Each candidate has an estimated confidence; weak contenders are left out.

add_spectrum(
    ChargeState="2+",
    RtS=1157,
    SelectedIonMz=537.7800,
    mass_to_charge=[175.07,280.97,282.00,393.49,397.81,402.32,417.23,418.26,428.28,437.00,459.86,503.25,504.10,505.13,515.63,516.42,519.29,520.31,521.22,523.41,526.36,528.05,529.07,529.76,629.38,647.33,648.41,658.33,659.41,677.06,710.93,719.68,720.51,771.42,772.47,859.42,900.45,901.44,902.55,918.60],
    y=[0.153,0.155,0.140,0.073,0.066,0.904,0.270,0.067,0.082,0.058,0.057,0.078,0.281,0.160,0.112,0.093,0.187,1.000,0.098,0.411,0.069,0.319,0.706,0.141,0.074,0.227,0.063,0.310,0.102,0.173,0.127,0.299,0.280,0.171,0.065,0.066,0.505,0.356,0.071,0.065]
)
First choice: GVDRTEIER
Confidence: almost certain
Other possibilities: none
PTMs: none; Calculated mass: 1073.5465 Da; Share of listed intensity explained: 50%; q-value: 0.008; Protein: Elongation factor Tu (tuf, A0A1M5ZS90); Position in protein: 283-291
Peaks accounted for: 175.07 = y1, 402.32 = y6^2, 417.23 = y3, 418.26 = y3 13C, 428.28 = b4, 459.86 = y7^2, 529.07 = precursor-H2O^2, 529.76 = precursor-NH3^2, 629.38 = y5-H2O, 647.33 = y5, 648.41 = y5 13C, 658.33 = b6, 659.41 = b6 13C, 771.42 = b7, 772.47 = b7 13C, 900.45 = b8, 901.44 = b8 13C, 918.60 = y7

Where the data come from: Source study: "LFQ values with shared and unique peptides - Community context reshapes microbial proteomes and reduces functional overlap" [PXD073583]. Cell pellets sonicated, proteins separated by SDS-PAGE with in-gel digestion, or S-Trap plus basic pH reversed-phase fractionation for pairwise pellets; supernatants enriched with StrataClean beads then gel. C18 nanoLC, CID data-dependent MS/MS on LTQ Orbitrap, Velos Pro or Elite. Sample conditions: medium: YCFA medium. Cleaved with trypsin. Fragmentation type: CID. The fragment scans are low resolution (about ±0.5 m/z).